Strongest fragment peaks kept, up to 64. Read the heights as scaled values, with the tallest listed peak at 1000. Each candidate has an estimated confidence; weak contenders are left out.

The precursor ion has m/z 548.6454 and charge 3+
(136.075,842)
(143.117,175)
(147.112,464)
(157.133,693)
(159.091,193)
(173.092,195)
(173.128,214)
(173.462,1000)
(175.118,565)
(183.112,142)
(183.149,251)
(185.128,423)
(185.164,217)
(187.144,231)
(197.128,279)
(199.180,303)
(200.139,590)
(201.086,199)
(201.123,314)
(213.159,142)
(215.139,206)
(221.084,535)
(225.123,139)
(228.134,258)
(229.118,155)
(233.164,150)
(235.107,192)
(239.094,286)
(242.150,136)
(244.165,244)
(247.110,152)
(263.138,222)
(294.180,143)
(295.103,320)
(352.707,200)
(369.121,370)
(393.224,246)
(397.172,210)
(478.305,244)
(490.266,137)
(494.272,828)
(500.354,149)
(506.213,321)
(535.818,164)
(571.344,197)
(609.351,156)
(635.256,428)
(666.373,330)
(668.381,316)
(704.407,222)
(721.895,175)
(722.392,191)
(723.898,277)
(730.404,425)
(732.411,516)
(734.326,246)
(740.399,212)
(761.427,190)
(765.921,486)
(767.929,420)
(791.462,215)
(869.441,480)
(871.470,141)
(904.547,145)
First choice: LAQNFDALRDVILR 0.99
Chemical formula: C73H122N22O21 | Calculated mass: 1642.9155 Da | Precursor mass error: -0.7 ppm | Bond coverage: 8 of 13 | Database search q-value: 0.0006 | Order taken from the database: A7-D10, V11-L13
Ion assignments: 157.133 is a2; 175.118 is y1; 185.128 is b2; 478.305 is y8(2+); 500.354 is y4; 535.818 is y9(2+); 609.351 is y10(2+); 666.373 is y11(2+); 721.895 is y12-NH3(2+); 722.392 is y12-NH3(2+) 13C; 730.404 is y12(2+); 765.921 is y13(2+)

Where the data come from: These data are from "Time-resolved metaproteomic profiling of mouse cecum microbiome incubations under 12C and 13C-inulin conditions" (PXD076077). The digesting enzyme was trypsin. The spectra come from Orbitrap Fusion, and fragmentation was by HCD.